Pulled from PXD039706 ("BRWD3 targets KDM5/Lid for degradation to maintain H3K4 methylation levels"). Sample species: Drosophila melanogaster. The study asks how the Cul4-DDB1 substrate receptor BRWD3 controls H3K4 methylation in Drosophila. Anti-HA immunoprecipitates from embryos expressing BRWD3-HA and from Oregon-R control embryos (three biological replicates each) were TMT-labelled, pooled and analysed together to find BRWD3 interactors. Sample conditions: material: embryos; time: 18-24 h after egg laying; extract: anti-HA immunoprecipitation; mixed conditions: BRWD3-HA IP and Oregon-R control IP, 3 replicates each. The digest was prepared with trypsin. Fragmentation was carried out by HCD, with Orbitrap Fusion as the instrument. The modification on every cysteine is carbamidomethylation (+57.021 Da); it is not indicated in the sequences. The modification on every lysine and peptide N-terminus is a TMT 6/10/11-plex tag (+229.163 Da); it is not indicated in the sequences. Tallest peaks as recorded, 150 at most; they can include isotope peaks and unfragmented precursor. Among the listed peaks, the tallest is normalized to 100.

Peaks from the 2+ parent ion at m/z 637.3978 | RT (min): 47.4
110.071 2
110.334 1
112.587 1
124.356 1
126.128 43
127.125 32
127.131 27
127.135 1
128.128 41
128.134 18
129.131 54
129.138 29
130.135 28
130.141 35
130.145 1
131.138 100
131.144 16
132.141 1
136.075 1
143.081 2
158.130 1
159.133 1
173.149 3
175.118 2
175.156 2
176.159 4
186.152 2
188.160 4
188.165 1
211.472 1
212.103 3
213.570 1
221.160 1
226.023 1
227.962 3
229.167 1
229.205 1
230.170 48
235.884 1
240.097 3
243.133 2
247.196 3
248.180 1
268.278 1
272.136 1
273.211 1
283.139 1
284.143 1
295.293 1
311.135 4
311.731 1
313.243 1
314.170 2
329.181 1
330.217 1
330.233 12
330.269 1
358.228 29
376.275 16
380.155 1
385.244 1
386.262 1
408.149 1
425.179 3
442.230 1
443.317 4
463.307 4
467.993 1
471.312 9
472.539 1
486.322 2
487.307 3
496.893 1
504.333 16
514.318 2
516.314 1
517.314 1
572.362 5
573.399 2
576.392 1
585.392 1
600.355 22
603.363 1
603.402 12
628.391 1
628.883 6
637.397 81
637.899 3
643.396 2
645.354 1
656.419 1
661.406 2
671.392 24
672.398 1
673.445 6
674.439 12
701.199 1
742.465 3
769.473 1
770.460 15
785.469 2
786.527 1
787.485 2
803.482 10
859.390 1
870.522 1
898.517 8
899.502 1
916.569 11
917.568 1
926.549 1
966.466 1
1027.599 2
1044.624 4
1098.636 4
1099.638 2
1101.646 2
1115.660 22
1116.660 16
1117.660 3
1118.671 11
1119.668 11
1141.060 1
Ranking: {"QLEAVQK": "very high"}
Molecular formula: C51[13C]8H102N12[15N]2O16
Calculated mass: 1272.7807 Da
Precursor mass error: +0.2 ppm
Bond coverage: 6 of 6
Neutral mass: 1272.781 Da
Stretches of unproven order: none
Ion assignments:
| m/z | ion |
|---|---|
| 376.275 | y1 |
| 504.333 | y2 |
| 603.402 | y3 |
| 674.439 | y4 |
| 803.482 | y5 |
| 916.569 | y6 |
| 358.228 | b1 |
| 471.312 | b2 |
| 600.355 | b3 |
| 671.392 | b4 |
| 770.460 | b5 |
| 898.517 | b6 |
| 486.322 | y2-H2O |
| 487.307 | y2-NH3 |
| 585.392 | y3-H2O |
| 785.469 | y5-H2O |
| 330.233 | a1 |
| 443.317 | a2 |
| 572.362 | a3 |
| 643.396 | a4 |
| 742.465 | a5 |
| 870.522 | a6 |
| 628.391 | precursor-H2O²⁺ |
| 628.883 | precursor-NH3²⁺ |
| 637.397 | precursor²⁺ |
| 243.133 | LE internal |
| 314.170 | LEA internal |
| 230.170 | cleaved tag |
| 126.128 | reporter ion |
| 127.125 | reporter ion |
| 127.131 | reporter ion |
| 127.135 | reporter ion |
| 128.128 | reporter ion |
| 128.134 | reporter ion |
| 129.131 | reporter ion |
| 129.138 | reporter ion |
| 130.135 | reporter ion |
| 130.141 | reporter ion |
| 130.145 | reporter ion |
| 131.138 | reporter ion |
| 131.144 | reporter ion |
| 132.141 | reporter ion 13C |
| 637.899 | precursor²⁺ 13C |
| 672.398 | b4 13C |
| 917.568 | y6 13C |